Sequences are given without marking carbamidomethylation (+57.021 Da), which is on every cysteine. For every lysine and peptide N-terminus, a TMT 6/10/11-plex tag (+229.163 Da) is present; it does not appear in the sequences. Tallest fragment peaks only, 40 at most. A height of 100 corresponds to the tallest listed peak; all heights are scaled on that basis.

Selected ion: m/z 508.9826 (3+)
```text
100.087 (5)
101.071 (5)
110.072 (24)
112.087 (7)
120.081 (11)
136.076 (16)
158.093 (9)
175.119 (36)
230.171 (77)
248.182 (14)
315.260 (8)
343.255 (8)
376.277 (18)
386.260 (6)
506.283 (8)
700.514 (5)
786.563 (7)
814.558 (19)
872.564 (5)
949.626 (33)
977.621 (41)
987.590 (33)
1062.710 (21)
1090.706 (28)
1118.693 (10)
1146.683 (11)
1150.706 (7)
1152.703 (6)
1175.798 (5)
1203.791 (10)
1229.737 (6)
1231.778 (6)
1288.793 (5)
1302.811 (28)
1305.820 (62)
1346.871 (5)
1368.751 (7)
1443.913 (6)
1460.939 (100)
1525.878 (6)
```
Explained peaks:
  175.12 y1 +R
  343.26 b1 +I
  700.51 b2 +K
  814.56 b3 +N
  977.62 b4 +Y
  1090.71 b5 +I
  1203.79 b6 +L
  158.09 y1-NH3
  1118.69 y7-CH4SO
  315.26 a1
  786.56 a3
  949.63 a4
  1062.71 a5
  1175.80 a6
  112.09 R-NH3 immonium
  136.08 Y immonium
  230.17 whole tag
Leading candidate: IKNYILM[+15.9949]R
Reliability: 0.99
Alternative assignments: n/a
Mods: oxidation on M7 | Bond coverage: 7 of 7 | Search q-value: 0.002 | Protein match: Matrin-3 (MATR3, P43243) | Protein positions: 523-530

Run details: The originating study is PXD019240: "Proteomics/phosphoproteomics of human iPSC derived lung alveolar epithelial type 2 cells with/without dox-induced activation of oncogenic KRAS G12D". The sample material stems from Homo sapiens. Sample details: strain: iPSC line with NKX2-1 GFP and SFTPC tdTomato reporters; material: iPSC-derived alveolar epithelial type 2 cells; genotype: doxycycline-inducible KRAS G12D in AAVS1; extract: whole proteome; tmt mix: doxycycline vs vehicle. The enzyme used for digestion was trypsin. The mass spectrometer used for acquisition was Q Exactive HF-X. Processing: isotope clusters collapsed and converted to charge 1; other peaks left as measured.